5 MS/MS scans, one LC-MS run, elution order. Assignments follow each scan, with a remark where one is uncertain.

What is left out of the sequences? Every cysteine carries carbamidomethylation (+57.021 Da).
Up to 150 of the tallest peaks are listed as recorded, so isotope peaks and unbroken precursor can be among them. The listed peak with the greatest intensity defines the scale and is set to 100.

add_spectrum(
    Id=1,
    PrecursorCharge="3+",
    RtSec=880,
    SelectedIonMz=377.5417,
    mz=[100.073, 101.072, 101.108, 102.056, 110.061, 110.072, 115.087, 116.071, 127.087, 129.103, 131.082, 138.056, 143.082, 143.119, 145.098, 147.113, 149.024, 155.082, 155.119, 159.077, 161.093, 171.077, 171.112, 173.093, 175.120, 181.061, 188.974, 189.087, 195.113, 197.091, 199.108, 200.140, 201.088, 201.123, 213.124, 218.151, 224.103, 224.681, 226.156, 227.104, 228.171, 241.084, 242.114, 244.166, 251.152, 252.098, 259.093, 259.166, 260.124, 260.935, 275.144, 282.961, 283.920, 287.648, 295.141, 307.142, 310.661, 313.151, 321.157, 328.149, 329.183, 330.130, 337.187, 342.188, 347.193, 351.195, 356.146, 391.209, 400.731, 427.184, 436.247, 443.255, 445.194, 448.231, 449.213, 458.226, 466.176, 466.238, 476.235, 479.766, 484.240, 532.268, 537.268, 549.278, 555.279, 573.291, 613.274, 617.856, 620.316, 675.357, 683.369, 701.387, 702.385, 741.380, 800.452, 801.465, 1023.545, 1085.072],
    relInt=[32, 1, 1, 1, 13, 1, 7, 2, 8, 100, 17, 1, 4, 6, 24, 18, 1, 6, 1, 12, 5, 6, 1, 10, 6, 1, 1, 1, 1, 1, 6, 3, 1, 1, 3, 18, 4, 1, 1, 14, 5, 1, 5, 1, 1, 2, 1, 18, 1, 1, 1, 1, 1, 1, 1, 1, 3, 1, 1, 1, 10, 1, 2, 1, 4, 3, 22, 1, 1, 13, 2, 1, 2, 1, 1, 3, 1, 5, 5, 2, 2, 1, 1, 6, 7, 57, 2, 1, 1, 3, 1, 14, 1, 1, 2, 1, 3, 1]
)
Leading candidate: KAEPQ[Deamidated]KAETK
P(correct): 0.35
Measured neutral mass: 1129.603 Da
Labelled peaks: a_1 101.108; Imm-E 102.056; y_2-NH3++ 116.071; y_1-H2O 129.103; y_1 147.113; b_2 200.140; b_3 329.183; b_6++ 342.188; y_8++ 466.238; b_9-NH3++ 484.240; b_5-H2O 537.268; b_5 555.279; b_6 683.369

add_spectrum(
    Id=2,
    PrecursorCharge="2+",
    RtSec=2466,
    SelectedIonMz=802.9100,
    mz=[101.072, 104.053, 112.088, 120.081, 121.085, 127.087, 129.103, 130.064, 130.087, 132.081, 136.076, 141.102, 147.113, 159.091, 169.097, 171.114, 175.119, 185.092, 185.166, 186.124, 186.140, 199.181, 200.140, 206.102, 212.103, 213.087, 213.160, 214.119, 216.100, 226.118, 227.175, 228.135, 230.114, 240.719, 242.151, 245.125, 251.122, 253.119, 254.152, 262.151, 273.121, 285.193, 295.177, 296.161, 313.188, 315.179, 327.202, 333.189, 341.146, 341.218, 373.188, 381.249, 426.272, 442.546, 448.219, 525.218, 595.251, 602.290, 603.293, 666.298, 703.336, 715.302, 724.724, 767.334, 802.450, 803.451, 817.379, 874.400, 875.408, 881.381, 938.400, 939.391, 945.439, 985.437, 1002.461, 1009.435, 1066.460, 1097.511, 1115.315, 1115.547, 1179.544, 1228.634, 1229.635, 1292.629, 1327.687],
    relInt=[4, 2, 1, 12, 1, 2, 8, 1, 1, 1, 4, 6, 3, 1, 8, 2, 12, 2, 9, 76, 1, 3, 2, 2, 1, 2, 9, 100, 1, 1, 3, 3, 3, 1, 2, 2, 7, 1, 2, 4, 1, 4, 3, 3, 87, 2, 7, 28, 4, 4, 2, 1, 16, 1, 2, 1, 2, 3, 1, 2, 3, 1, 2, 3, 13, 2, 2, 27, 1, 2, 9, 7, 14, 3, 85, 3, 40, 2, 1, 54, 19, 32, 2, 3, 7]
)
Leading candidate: NVVILGAGNTAM[Dioxidation]DAAR
P(correct): 0.85
Calculated mass: 1603.7988 Da | Share of listed intensity explained: 51% | Bonds covered: 10 of 15 | Measured neutral mass: 1603.805 Da | Residues the ladder does not order: N1-V2, T10-A11, M12-A15
Labelled peaks: Imm-M 104.053; Imm-R-NH3 112.088; LG internal 171.114; y_1 175.119; VI-CO internal 185.166; a_2 186.124; IL-CO internal 199.181; VI internal 213.160; b_2 214.119; NT internal 216.100; IL internal 227.175; LGA internal 242.151; GNT internal 273.121; a_3 285.193; b_3-H2O 295.177; b_3-NH3 296.161; b_3 313.188; b_4 426.272; y_11-NH3++ 525.218; y_5 595.251; y_7 767.334; y_8 881.381; y_9 938.400; y_10 1009.435; y_11 1066.460; y_12 1179.544; y_13 1292.629

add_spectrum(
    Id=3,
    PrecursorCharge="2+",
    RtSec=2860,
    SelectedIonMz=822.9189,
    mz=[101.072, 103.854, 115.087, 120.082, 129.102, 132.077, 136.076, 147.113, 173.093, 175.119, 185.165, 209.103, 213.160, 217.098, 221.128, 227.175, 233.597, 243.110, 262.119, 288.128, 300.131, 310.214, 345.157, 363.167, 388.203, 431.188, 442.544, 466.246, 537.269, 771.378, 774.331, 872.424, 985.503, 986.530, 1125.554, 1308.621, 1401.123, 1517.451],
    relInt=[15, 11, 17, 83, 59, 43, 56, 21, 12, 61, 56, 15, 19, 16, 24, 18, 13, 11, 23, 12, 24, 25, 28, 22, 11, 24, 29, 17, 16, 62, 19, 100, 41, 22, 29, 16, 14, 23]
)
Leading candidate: LVNQGM[Oxidation]ITSFAYQR picked at isotope +1
P(correct): 0.99
Calculated mass: 1642.8137 Da | Share of listed intensity explained: 53% | Bonds covered: 7 of 13 | Measured neutral mass: 1643.823 Da (M+1 peak) | Residues the ladder does not order: L1-V2, N3-M6, S9-F10, Y12-Q13
Labelled peaks: Imm-Q 101.072; Imm-F 120.082; Imm-Y 136.076; y_1 175.119; a_2 185.165; b_2 213.160; NQ internal 243.110; NQG internal 300.131; AYQ internal 363.167; y_3 466.246; y_4 537.269; y_6 771.378; y_7 872.424; y_8 985.503

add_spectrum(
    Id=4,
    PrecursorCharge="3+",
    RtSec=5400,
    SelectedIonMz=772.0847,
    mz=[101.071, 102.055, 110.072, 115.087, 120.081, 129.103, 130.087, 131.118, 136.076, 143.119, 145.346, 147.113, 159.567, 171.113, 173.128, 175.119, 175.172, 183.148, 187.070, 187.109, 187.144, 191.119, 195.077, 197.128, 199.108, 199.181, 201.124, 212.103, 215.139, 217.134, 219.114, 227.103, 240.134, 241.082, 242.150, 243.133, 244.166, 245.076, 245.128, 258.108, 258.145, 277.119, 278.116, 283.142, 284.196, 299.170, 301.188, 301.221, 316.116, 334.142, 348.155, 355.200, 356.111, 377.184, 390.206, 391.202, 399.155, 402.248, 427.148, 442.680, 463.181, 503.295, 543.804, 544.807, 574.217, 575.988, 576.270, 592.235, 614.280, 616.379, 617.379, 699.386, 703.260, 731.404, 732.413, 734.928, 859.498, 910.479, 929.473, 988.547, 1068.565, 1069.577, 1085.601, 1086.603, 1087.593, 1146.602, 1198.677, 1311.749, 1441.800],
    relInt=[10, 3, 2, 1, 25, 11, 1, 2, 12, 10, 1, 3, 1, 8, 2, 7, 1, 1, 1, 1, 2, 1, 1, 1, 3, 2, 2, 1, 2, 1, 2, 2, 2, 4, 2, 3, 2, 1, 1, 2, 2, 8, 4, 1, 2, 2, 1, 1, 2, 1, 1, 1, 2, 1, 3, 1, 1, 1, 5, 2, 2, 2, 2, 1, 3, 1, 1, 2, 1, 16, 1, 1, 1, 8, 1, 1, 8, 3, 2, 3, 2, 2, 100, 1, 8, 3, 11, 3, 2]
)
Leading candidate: no reliable match
Measured neutral mass: 2313.232 Da

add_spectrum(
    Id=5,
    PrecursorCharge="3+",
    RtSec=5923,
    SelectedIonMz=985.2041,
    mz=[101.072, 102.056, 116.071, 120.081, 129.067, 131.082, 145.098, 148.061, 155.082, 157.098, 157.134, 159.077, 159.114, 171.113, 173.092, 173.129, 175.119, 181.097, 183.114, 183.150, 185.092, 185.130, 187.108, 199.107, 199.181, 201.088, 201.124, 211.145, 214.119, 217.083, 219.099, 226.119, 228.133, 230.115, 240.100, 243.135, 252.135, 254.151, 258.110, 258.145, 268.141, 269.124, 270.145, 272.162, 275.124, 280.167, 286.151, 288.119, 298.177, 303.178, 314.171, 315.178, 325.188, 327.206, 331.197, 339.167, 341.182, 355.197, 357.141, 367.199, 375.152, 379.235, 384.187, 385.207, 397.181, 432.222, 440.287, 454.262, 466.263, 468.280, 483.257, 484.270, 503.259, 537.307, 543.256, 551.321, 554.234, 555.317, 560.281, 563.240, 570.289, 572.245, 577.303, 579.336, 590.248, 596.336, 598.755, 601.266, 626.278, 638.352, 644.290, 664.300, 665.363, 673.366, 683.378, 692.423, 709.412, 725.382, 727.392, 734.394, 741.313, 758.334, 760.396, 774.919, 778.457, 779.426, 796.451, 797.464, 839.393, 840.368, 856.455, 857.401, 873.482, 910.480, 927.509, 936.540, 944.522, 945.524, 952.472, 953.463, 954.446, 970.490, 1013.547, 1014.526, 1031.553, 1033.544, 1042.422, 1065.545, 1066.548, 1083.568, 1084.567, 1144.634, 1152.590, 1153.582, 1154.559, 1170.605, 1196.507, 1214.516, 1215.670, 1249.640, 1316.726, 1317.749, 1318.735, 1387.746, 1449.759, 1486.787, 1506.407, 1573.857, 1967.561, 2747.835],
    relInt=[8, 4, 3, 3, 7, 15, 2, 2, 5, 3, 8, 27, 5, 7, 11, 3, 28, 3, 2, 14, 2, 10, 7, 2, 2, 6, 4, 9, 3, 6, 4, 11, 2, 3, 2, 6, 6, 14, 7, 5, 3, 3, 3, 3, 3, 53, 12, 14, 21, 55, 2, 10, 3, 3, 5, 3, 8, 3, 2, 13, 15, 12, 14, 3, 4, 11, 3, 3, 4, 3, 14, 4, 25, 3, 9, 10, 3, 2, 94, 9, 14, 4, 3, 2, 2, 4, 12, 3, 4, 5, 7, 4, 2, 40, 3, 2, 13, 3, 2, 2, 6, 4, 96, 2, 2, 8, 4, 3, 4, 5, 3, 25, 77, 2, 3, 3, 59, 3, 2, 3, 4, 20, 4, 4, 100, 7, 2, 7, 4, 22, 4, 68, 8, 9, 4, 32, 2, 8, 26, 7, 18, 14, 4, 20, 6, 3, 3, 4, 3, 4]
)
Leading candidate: SGE[Methyl]SPTANVLLSPLSVATALSALSLGAEQR
P(correct): 0.70
Measured neutral mass: 2952.590 Da
Labelled peaks: Imm-Q 101.072; Imm-E 102.056; GA internal 129.067; SA-CO internal 131.082; TA-CO internal 145.098; TA-H2O internal 155.082; SP-CO internal 157.098; AL-CO internal 157.134; SA internal 159.077; SV-CO internal 159.114; VA internal 171.113; TA internal 173.092; LS-CO internal 173.129; y_1 175.119; PT-H2O internal 181.097; LS-H2O internal 183.114; PL-CO internal 183.150; SP internal 185.092; AL internal 185.130; SV internal 187.108; PT internal 199.107; GE[Methyl] internal 201.088; LS internal 201.124; PL internal 211.145; NV internal 214.119; EQ-CO internal 230.115; EQ-H2O internal 240.100; y_4++ 252.135; VAT-H2O internal 254.151; EQ internal 258.110; SVA internal 258.145; PTA internal 270.145; VAT internal 272.162; LSP-H2O internal 280.167; y_2-NH3 286.151; b_3 288.119; LSP internal 298.177; y_2 303.178; NVL internal 327.206; b_4-H2O 357.141; b_4 375.152; PTAN internal 384.187; SPLS internal 385.207; y_3 432.222; NVLL internal 440.287; PLSVA internal 468.280; PTANV internal 483.257; y_4 503.259; y_5-NH3 543.256; y_5 560.281; b_7-H2O 626.278; b_7 644.290; y_6 673.366; b_8-NH3 741.313; b_8 758.334; y_7 760.396; b_9-H2O 839.393; b_9-NH3 840.368; y_8-NH3 856.455; b_9 857.401; y_8 873.482; y_9 944.522; y_9 isotope 945.524; b_10-H2O 952.472; b_10-NH3 953.463; b_10 970.490; y_10-H2O 1013.547; y_10-NH3 1014.526; y_10 1031.553; b_11 1083.568; b_11 isotope 1084.567; y_11 1144.634; b_12-H2O 1152.590; b_12-NH3 1153.582; b_12 1170.605; y_12 1215.670; b_13-H2O 1249.640; y_13 1316.726; y_14 1387.746; b_15-H2O 1449.759; y_16 1573.857

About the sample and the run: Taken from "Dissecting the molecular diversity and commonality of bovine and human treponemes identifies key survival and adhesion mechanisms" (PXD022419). The digestion used trypsin. Instrument: Q Exactive.